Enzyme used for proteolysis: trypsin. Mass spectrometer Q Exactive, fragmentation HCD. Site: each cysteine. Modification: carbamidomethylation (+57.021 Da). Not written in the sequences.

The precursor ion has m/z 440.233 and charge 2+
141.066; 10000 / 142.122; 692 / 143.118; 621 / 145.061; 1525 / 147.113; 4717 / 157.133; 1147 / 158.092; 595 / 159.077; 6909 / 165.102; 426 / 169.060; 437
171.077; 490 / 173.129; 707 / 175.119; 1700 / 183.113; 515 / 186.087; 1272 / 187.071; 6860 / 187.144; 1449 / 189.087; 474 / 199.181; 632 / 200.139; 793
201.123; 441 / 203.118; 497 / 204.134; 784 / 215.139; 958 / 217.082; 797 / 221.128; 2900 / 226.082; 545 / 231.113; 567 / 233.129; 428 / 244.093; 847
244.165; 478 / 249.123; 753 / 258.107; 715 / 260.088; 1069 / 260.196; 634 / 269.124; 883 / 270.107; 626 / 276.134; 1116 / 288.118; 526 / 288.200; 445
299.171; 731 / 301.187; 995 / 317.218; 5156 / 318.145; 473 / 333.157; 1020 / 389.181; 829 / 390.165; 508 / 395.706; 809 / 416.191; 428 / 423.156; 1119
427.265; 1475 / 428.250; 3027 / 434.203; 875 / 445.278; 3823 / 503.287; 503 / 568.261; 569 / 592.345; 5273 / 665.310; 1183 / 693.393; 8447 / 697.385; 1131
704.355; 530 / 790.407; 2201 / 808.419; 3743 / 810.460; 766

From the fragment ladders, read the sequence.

The precursor at m/z 440.233 with charge 2+ has a neutral mass of 878.451 Da.

Series: y; read from: C-terminus; start: water plus a proton (19.018):
y1 147.113: +128.095 = K
y2 260.196: +113.083 = L/I
y3 317.218: +57.022 = G
y4 445.278: +128.060 = Q
y5 592.345: +147.067 = F
y6 693.393: +101.048 = T
y7 808.419: +115.026 = D
Intact peptide (MH+) less the final y ion: 71.04 = A

Take a proton (1.007) as the start and read the b series from the N-terminus:
b? 187.071: +186.064 = possibly W, or A + D, or E + G
b? 288.118: +101.047 = T

The matching peptide is ADTFQGLK; 878.450 Da is its calculated mass. The ladders do not distinguish L from I.

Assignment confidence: high
Assigned peaks:
147.113: y1
158.092: internal QG-CO
159.077: a2
169.060: b2-H2O
186.087: internal QG
187.071: b2
189.087: internal DT-CO
217.082: internal DT
221.128: internal TF-CO
231.113: internal TF-H2O
249.123: internal TF
260.196: y2
270.107: b3-H2O
276.134: internal FQ
288.118: b3
299.171: internal QGL
317.218: y3
333.157: internal FQG
395.706: y7-H2O(2+)
427.265: y4-H2O
428.250: y4-NH3
434.203: internal TFQG
445.278: y4
592.345: y5
693.393: y6
790.407: y7-H2O
808.419: y7